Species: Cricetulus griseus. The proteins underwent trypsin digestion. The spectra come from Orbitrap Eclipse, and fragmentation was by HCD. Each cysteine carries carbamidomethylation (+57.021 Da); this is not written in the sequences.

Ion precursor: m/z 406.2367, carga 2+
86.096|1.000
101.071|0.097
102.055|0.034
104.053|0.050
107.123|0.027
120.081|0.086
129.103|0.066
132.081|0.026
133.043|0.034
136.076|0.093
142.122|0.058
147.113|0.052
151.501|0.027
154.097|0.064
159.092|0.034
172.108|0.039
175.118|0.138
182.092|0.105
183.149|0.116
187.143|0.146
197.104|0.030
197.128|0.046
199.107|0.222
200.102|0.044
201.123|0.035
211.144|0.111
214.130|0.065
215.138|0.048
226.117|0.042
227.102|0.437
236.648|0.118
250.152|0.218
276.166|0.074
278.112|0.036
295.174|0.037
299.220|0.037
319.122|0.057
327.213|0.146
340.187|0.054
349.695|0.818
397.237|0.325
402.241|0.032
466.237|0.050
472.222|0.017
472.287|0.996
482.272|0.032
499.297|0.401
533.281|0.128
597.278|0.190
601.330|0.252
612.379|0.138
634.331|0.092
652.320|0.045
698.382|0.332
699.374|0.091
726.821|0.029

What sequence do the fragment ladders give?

At charge 2+, a precursor m/z of 406.2367 gives a neutral mass of 810.459 Da.

Reading from the C-terminal end, the y series starts at water plus a proton (19.018):
y1 175.118: +156.100 = R
y2 276.166: +101.048 = T
y4 472.287: +196.121 = a gap that could be P + V
y5 601.330: +129.043 = E
y6 698.382: +97.052 = P
Intact peptide (MH+) less the final y ion: 113.08 = L/I

Reading from the N-terminal end, the b series starts at a proton (1.007):
b2 211.144: +210.137 = a gap that could be L/I + P
b3 340.187: +129.043 = E

Partial sequence: LPE(196.121 Da)TR. Each L may be isoleucine.

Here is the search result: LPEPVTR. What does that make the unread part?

PV weighs 196.121, for the gap of 196.121.
Calculated mass 810.460 Da; observed 810.459 Da.

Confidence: 0.98
Assigned peaks:
86.096 → imm. L/I
102.055 → imm. E
175.118 → y1
183.149 → a2
197.128 → internal PV
199.107 → internal PE-CO
201.123 → internal VT
211.144 → b2
227.102 → internal PE
236.648 → y4++
276.166 → y2
340.187 → b3
349.695 → y6++
472.287 → y4
601.330 → y5
698.382 → y6